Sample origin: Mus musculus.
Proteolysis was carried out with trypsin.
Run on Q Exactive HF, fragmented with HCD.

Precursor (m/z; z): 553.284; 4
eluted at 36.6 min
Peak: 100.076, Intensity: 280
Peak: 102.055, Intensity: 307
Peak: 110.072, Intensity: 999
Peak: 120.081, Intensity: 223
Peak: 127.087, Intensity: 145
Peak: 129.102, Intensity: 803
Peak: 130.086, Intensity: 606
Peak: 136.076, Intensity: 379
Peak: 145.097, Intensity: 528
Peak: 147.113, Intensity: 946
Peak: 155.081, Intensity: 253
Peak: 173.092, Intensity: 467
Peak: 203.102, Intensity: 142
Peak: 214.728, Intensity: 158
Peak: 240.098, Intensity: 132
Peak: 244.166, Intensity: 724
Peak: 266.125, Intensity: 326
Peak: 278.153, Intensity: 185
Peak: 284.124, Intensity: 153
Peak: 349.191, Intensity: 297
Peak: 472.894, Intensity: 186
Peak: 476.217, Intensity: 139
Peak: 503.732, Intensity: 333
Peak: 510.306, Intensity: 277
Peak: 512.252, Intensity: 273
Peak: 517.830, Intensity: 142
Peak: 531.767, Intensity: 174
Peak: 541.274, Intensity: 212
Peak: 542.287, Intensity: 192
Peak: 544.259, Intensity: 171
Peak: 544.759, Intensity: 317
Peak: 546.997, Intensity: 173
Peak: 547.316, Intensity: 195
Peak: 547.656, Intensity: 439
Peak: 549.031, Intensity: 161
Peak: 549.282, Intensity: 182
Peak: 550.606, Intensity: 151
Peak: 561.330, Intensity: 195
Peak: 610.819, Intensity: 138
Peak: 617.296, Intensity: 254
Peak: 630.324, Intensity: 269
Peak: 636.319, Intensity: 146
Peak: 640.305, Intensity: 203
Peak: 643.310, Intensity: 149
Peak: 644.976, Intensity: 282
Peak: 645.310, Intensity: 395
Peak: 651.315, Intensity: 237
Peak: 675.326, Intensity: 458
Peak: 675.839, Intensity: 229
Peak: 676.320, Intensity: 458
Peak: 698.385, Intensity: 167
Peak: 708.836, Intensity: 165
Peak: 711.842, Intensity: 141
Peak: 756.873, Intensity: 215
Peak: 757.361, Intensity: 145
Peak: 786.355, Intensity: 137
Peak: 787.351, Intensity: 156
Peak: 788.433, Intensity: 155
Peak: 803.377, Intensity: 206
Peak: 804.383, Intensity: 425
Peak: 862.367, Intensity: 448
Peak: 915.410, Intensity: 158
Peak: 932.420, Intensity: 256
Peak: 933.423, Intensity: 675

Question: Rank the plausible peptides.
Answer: VARLNFSHGTHEYHAETIK
Reliability: almost certain

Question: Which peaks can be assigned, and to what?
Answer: 110.072: imm H | 147.113: y1 | 129.102: y1-H2O | 130.086: y1-NH3 | 136.076: imm Y | 102.055: imm E | 617.296: b16³⁺ | 120.081: imm F | 756.873: b13²⁺ | 561.330: y5 | 542.287: b10²⁺ | 549.282: precursor-NH3⁴⁺ iso1 | 698.385: y6 | 549.031: precursor-NH3⁴⁺ | 788.433: b7 | 550.606: b14³⁺ | 643.310: y11²⁺ | 711.842: y12²⁺ | 610.819: b11²⁺

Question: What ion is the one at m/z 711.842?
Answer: Assignment for m/z 711.842: y12²⁺, i.e. the last 12 residues (HGTHEYHAETIK), charge 2+.